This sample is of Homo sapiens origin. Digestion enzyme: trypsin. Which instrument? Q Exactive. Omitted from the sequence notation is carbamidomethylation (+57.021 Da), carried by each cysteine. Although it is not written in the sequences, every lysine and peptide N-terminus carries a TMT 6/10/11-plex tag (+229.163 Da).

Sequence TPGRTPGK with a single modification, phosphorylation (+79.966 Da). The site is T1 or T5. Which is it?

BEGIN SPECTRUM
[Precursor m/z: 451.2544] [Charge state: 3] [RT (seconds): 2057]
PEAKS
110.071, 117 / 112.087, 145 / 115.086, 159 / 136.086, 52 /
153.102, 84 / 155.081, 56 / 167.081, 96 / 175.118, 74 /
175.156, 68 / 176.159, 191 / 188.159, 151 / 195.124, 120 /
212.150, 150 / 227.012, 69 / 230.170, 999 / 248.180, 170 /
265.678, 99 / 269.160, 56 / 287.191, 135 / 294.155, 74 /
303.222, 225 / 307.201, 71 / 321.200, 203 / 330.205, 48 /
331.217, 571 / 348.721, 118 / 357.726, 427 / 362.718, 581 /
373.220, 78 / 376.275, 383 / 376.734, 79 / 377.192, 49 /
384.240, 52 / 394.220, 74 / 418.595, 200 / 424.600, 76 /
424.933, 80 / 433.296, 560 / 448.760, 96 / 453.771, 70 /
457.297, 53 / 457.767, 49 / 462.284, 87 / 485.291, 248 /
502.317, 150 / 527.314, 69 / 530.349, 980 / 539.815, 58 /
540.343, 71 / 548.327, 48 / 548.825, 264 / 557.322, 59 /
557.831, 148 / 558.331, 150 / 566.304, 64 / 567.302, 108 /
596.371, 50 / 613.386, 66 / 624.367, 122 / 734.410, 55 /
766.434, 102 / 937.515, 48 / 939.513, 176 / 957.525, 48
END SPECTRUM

Answer: T5 (TPGRT(ph)PGK). b4++ at 321.200, b1 at 331.217 and b3 at 485.291 can be explained by T5 but not by T1.

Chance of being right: 99%
Interpreted peaks:
230.17	cleaved tag
530.35	y3
362.72	b5-H3PO4++
331.22	b1
433.30	y2
376.28	y1
485.29	b3
303.22	a1
321.20	b4++
418.60	precursor-H3PO4+++
112.09	R-NH3 immonium
624.37	b4-NH3
265.68	y3++
462.28	y7-H3PO4++
613.39	y4-H3PO4
155.08	int. PG
457.30	a3